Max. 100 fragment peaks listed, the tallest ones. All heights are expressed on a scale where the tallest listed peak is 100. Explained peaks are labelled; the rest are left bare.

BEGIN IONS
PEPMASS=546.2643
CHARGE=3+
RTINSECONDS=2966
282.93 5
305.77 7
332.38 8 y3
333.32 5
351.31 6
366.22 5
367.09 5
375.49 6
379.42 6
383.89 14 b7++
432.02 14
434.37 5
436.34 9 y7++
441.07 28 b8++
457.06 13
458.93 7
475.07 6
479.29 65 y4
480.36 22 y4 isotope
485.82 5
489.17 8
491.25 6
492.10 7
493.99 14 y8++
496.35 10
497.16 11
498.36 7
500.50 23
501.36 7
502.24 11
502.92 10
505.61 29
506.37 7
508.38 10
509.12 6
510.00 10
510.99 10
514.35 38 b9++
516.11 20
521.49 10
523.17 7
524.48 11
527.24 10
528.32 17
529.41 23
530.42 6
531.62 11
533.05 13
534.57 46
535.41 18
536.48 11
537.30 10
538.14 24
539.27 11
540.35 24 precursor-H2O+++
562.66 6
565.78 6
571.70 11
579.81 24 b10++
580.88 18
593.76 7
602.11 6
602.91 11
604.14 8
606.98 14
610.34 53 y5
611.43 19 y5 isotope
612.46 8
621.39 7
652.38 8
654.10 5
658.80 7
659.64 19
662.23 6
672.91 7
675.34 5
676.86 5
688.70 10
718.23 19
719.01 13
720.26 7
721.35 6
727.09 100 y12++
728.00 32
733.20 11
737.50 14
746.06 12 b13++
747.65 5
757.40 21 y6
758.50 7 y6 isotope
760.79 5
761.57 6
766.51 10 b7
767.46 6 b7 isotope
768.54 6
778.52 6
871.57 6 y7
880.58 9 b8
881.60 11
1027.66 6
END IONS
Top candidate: AITHLN(deam)N(deam)NFMFGQK (confidence 0.80)
Neutral mass: 1635.771 Da

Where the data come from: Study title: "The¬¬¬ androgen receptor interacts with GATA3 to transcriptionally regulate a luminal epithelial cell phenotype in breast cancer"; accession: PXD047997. This sample is of Homo sapiens origin. Sample details: material: breast cancer cell line chromatin; extract: chromatin immunoprecipitation (RIME). Proteins were cut into peptides with trypsin. Recorded with CID fragmentation (instrument: LTQ Orbitrap Velos). MS2 resolution: low (0.5 m/z tolerance).